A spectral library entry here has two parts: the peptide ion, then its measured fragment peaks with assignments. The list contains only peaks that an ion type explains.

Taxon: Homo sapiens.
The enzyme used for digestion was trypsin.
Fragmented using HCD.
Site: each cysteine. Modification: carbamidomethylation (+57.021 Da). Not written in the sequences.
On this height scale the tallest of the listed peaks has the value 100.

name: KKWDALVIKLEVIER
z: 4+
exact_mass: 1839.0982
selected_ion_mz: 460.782
mz: [999.617,886.536,758.440,742.425,725.405,645.356,629.338,627.343,612.314,549.848,540.292,516.314,500.314,454.340,443.771,435.257,417.245,373.152,355.270,304.161,243.133,242.186,213.159,185.165,185.128,175.119,159.092,157.133,129.102]
intensity: [6.8,41.7,100.0,9.8,6.0,58.0,12.1,10.5,7.8,16.9,5.9,50.8,24.1,8.5,42.9,8.0,32.8,6.4,5.9,20.8,7.4,16.9,15.6,43.2,5.8,30.8,10.8,9.8,96.2]
ion: ["y8","y7","y6","b6","b6-NH3","y5","b5","y5-H2O","b5-NH3","y9^2","b4-H2O","y4","y8^2","int(LVIK)","y7^2","y7-NH3^2","y3","int(WDA)","int(IKL)","y2","int(LE)","int(IK)","int(LV)","int(LV-CO)","int(AL)","y1","imm. W","int(AL-CO)","b2^2"]
Chance of being right: 0.99

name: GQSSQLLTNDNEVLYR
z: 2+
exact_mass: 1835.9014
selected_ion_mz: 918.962
mz: [1651.803,1349.711,1236.623,1219.597,1123.541,1022.491,912.453,910.446,908.444,793.421,550.334,470.199,451.266,416.214,338.184,329.183,303.130,216.098,186.088,175.120,169.061]
intensity: [5.0,28.2,51.3,6.8,100.0,26.6,23.4,6.5,18.1,15.7,13.7,5.0,24.2,12.7,14.5,14.3,5.9,23.8,15.0,12.5,4.8]
ion: ["y14","y11","y10","y10-NH3","y9","y8","b9-NH3","parent-NH3^2","y7","y6","y4","b5-H2O","y3","int(SSQL)","y2","int(SQL)","int(QSS)","int(QS)","b2","y1","b2-NH3"]
Chance of being right: 0.99